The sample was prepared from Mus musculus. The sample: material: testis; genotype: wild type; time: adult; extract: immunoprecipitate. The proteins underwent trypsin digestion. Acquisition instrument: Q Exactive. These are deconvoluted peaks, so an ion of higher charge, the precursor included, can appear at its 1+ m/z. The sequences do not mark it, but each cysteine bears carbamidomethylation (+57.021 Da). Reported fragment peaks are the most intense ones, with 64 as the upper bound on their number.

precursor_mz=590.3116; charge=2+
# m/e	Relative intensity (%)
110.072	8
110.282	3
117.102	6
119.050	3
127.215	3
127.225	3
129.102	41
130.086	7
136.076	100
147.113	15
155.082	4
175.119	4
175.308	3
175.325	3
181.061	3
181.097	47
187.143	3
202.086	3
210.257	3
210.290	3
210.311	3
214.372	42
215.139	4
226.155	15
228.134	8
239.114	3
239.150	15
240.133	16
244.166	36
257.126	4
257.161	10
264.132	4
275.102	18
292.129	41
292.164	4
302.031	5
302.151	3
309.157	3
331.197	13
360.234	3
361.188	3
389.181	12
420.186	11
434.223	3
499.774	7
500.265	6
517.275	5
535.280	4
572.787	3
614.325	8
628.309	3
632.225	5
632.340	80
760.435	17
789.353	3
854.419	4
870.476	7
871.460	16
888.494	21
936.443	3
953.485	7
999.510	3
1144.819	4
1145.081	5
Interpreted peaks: y_1-18 at 129.102 | y_1-17 at 130.086 | imm Y at 136.076 | y_1 at 147.113 | int(PG) at 155.082 | y_2-18 at 226.155 | y_2 at 244.166 | int(QQ) at 257.126 | int(QK) at 257.161 | a_2 at 264.132 | b_2-17 at 275.102 | b_2 at 292.129 | int(PGF) at 302.151 | y_3 at 331.197 | int(PGFS) at 389.181 | b_3 at 420.186 | y_9-18^2 at 499.774 | y_9-17^2 at 500.265 | y_5-18 at 517.275 | y_6-18 at 614.325 | b_5-17 at 628.309 | y_6 at 632.340 | y_7 at 760.435 | y_8-18 at 870.476 | y_8-17 at 871.460 | y_8 at 888.494
Assignment: YQQKPGFSPK (99%)
Theoretical neutral mass: 1178.6084 Da
Intensity explained: 67%
Neutral mass: 1178.609 Da
Termini: one end was not made by the enzyme